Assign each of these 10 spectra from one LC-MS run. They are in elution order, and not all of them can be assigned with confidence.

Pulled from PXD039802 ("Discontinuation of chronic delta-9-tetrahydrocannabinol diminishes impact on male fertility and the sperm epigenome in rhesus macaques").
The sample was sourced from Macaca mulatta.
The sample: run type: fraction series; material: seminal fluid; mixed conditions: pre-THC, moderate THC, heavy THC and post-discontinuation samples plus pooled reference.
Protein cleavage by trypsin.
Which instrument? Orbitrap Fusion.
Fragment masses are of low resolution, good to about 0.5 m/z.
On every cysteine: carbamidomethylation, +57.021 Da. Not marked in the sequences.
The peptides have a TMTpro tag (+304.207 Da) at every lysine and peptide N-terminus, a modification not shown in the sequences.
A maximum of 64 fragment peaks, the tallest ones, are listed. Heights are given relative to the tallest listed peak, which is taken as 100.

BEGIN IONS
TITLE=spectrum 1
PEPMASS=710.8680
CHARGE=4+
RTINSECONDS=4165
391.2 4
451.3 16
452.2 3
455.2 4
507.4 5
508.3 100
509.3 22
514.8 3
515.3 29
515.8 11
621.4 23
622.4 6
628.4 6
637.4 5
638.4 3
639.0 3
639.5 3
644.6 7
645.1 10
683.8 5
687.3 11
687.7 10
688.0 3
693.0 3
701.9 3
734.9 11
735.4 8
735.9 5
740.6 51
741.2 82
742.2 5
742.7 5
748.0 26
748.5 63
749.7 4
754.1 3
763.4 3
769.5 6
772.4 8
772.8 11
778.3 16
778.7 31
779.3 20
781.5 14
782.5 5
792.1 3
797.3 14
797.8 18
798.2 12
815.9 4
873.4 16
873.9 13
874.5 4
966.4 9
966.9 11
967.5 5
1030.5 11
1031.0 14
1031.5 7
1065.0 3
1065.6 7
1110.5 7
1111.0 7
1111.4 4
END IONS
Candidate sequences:
  YEKPQ(deam)CQSDWQCLGK	0.85
  YEKPQCQ(deam)SDWQCLGK	0.10
The site of the modification is ambiguous.
Peak identities (first sequence): 451.3 [y1+], 508.3 [y2+], 621.4 [y3+], 781.5 [y4+], 515.3 [b3++], 772.8 [b7++], 815.9 [b8++], 873.4 [b9++], 966.9 [b10++], 1030.5 [b11++], 1110.5 [b12++], 452.2 [y1+ isotope], 509.3 [y2+ isotope], 622.4 [y3+ isotope], 782.5 [y4+ isotope]

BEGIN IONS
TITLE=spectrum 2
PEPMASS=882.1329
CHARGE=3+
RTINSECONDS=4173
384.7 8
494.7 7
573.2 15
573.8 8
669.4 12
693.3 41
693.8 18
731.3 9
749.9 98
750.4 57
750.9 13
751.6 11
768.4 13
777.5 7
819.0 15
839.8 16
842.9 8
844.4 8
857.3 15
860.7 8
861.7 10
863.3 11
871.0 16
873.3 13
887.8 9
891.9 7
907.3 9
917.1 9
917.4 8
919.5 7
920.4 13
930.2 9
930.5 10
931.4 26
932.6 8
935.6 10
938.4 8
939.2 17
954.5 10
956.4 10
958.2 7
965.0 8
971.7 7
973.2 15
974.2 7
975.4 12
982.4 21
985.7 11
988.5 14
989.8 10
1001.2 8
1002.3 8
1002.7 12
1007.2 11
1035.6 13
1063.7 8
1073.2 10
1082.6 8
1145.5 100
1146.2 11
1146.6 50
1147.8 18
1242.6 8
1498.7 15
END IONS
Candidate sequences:
  QHVVYGPWNLPQSGYSHLTR as its M+1 isotope	0.85
Peak identities: 920.4 [y8+], 1145.5 [y10+], 573.2 [y10++], 857.3 [y15++], 938.4 [y16++], 669.4 [b3+], 768.4 [b4+], 384.7 [b4++], 931.4 [b5+], 988.5 [b6+], 494.7 [b6++], 693.3 [b9++], 1498.7 [b10+], 749.9 [b10++], 1007.2 [b15-H2O++]

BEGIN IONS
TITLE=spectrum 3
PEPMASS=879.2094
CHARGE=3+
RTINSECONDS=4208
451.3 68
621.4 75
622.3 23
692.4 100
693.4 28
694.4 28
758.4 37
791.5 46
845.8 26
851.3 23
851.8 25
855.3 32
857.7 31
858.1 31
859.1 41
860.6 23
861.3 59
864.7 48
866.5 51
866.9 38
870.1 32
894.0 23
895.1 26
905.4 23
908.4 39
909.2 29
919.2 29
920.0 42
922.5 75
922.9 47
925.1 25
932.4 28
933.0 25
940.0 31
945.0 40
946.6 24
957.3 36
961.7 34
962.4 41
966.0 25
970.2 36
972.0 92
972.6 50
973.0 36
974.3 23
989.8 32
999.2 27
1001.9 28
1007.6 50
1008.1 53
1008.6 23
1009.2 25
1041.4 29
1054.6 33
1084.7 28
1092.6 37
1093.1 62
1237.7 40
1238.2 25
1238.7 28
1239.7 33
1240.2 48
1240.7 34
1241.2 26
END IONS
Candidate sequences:
  DTHIIKAQSQLVAGIK as its M+1 isotope	0.98
Peak identities: 451.3 [y1+], 621.4 [y3+], 692.4 [y4+], 791.5 [y5+], 932.4 [y12++], 758.4 [b8++], 922.5 [b11++], 972.0 [b12++], 1007.6 [b13++], 1093.1 [b15++], 866.5 [b10++ or b5-H2O+], 622.3 [y3+ isotope], 693.4 [y4+ isotope]

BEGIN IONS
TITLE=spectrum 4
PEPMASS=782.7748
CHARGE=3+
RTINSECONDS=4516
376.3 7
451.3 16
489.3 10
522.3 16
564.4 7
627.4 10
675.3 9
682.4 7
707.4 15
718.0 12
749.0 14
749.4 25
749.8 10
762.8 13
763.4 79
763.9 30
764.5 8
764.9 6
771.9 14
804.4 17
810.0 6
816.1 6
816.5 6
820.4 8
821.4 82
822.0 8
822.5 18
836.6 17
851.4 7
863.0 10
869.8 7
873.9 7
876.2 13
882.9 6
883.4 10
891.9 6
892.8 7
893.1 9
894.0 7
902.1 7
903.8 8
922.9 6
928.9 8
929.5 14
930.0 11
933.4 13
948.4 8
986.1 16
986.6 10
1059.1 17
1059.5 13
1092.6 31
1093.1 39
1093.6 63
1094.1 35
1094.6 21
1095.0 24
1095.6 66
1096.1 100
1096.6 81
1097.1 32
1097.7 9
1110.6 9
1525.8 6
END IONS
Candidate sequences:
  ALWEECKPCLK	0.99
Peak identities: 451.3 [y1+], 564.4 [y2+], 821.4 [y4+], 627.4 [y5++], 771.9 [y7++], 836.6 [y8++], 929.5 [y9++], 986.1 [y10++], 376.3 [b1+], 489.3 [b2+], 675.3 [b3+], 804.4 [b4+], 933.4 [b5+], 1093.6 [b6+], 1525.8 [b7+], 763.4 [b7++], 891.9 [b9++], 948.4 [b10++], 882.9 [b9-H2O++], 707.4 [y6++ or y3-NH3+]

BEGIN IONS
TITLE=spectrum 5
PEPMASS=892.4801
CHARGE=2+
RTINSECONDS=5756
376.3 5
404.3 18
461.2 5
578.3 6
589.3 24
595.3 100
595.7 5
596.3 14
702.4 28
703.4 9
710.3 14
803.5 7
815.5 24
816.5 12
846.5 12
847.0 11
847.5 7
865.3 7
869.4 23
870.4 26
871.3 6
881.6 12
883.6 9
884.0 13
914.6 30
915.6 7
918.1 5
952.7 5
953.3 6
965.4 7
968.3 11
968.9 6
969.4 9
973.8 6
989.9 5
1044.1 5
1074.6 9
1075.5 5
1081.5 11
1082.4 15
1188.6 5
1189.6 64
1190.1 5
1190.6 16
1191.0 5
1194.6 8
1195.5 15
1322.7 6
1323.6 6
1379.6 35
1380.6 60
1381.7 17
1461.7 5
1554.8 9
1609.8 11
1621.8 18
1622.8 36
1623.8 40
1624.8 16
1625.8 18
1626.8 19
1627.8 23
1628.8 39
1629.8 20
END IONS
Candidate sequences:
  VGQLLVCN(deam)CIFR	0.95
Peak identities: 595.3 [y4+], 710.3 [y5+], 870.4 [y6+], 969.4 [y7+], 1082.4 [y8+], 1195.5 [y9+], 1380.6 [y11+], 404.3 [b1+], 461.2 [b2+], 589.3 [b3+], 702.4 [b4+], 815.5 [b5+], 914.6 [b6+], 1074.6 [b7+], 1189.6 [b8+], 1609.8 [b11+], 578.3 [y4-NH3+], 376.3 [a1+], 883.6 [prec-H2O++], 703.4 [b4+ isotope], 816.5 [b5+ isotope], 871.3 [y6+ isotope], 915.6 [b6+ isotope], 1075.5 [b7+ isotope], 1381.7 [y11+ isotope]

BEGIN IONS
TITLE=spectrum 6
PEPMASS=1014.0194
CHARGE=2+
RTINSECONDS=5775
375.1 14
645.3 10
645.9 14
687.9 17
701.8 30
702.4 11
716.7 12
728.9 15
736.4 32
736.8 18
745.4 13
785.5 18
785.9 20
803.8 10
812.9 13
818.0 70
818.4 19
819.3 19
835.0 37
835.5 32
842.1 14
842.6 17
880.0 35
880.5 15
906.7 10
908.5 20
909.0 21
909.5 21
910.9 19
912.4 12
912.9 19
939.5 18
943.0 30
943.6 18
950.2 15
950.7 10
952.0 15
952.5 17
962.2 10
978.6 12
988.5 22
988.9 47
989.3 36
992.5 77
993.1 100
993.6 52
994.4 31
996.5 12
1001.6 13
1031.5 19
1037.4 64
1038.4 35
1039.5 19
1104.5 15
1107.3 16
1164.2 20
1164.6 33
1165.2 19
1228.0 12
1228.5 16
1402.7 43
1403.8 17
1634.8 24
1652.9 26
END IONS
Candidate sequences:
  WIYTHVQGISYPAGM	0.65
Peak identities: 375.1 [y4+], 1104.5 [b6+], 1402.7 [b9+], 745.4 [b10++], 1652.9 [b11+], 1634.8 [b11-H2O+], 1403.8 [b9+ isotope]

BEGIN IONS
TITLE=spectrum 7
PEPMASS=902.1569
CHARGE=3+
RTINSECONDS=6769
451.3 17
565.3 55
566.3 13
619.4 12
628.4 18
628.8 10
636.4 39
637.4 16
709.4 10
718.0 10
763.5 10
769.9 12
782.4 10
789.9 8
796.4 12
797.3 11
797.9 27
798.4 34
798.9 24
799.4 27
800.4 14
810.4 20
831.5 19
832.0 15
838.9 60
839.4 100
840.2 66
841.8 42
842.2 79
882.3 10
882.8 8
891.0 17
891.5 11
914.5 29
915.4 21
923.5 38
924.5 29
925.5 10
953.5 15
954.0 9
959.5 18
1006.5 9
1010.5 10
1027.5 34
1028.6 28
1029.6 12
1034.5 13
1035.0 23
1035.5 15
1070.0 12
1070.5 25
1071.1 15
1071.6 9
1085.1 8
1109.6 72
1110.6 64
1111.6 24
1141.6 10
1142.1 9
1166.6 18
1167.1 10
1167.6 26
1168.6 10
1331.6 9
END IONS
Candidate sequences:
  YQLTLWGPEGN(deam)ILDYANK	0.25
  YQLTLWGPEGNILDYANK as its M+1 isotope	0.20
  YQLTLWGPEGNILDYAN(deam)K	0.15
Peak identities (first sequence): 451.3 [y1+], 565.3 [y2+], 636.4 [y3+], 799.4 [y4+], 914.5 [y5+], 1027.5 [y6+], 628.4 [y8++], 769.9 [y11++], 798.4 [y12++], 891.5 [y13++], 709.4 [b3+], 810.4 [b4+], 923.5 [b5+], 1109.6 [b6+], 1166.6 [b7+], 839.4 [b12++], 953.5 [b14++], 1035.0 [b15++], 1070.5 [b16++], 619.4 [y3-NH3+], 1010.5 [y6-NH3+], 566.3 [y2+ isotope], 637.4 [y3+ isotope], 800.4 [y4+ isotope], 915.4 [y5+ isotope], 1028.6 [y6+ isotope], 1110.6 [b6+ isotope]

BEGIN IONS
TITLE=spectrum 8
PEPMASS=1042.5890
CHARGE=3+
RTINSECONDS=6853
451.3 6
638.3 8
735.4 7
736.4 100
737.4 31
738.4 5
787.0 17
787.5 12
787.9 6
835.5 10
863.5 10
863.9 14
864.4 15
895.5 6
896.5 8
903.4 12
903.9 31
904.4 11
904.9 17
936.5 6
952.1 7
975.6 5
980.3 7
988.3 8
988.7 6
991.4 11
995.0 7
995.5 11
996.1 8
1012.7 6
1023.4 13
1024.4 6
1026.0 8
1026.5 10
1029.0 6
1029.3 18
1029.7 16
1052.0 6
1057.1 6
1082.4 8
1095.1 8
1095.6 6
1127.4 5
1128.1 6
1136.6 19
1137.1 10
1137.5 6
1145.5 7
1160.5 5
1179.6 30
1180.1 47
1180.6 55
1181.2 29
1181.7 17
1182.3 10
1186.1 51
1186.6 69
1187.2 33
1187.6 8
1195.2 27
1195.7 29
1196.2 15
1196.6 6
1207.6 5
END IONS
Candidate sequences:
  RADLLSEADPYVILQLSTVPGMK as its M+1 isotope	0.90
Peak identities: 451.3 [y1+], 736.4 [y4+], 835.5 [y5+], 936.5 [y6+], 1023.4 [y7+], 1136.6 [y8+], 1160.5 [b8+], 638.3 [b9++], 995.5 [b15++], 1095.1 [b17++], 1145.5 [b18++], 1195.2 [b19++], 1186.1 [b19-H2O++], 737.4 [y4+ isotope], 1024.4 [y7+ isotope]

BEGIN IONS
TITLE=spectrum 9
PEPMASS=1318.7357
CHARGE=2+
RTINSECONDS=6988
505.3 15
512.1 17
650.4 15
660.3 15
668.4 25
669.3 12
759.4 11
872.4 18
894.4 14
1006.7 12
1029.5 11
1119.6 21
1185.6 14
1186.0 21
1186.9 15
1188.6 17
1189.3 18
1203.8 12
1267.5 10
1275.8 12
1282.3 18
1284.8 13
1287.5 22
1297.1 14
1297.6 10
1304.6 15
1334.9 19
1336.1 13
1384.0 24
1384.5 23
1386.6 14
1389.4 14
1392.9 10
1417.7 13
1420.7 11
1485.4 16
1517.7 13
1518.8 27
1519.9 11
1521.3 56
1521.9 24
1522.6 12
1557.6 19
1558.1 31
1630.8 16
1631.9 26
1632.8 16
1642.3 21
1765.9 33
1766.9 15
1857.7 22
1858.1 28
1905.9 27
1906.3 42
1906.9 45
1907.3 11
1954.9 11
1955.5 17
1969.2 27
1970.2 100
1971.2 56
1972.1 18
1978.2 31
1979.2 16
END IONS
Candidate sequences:
  ISYPQILTLSTSGVLVCPDLR	0.90
Peak identities: 660.3 [y5+], 759.4 [y6+], 872.4 [y7+], 1517.7 [y14+], 1630.8 [y15+], 1969.2 [y18+], 505.3 [b2+], 668.4 [b3+], 1006.7 [b6+], 1119.6 [b7+], 1420.7 [b10+], 1521.9 [b11+], 650.4 [b3-H2O+], 1203.8 [b8-NH3+], 1392.9 [a10+], 669.3 [b3+ isotope]

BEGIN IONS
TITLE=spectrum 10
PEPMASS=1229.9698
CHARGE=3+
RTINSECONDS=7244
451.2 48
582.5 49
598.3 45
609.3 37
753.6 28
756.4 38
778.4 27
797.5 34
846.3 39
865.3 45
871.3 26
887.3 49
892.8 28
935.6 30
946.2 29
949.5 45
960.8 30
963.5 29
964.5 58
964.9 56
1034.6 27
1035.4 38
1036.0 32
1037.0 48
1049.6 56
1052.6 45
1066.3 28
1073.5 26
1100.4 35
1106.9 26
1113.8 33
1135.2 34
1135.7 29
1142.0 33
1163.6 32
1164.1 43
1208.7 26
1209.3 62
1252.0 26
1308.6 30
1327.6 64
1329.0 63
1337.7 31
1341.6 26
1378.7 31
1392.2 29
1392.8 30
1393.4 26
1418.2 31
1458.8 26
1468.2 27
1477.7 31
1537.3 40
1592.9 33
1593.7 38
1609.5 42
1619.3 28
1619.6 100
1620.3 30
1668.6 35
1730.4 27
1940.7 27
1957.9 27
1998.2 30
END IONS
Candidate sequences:
  DGFQ(deam)LSLGNALFTDLVVDVQDTFMSAM(ox)K	0.80
Peak identities: 451.2 [y1+], 598.3 [y2+], 756.4 [y4+], 887.3 [y5+], 1034.6 [y6+], 1135.2 [y7+], 1378.7 [y9+], 1477.7 [y10+], 1592.9 [y11+], 846.3 [y12++], 1468.2 [y24++], 1066.3 [b7+], 1308.6 [b10+], 892.8 [b14++], 949.5 [b15++], 1327.6 [b22++], 1619.6 [b27++], 1392.2 [b23-H2O++]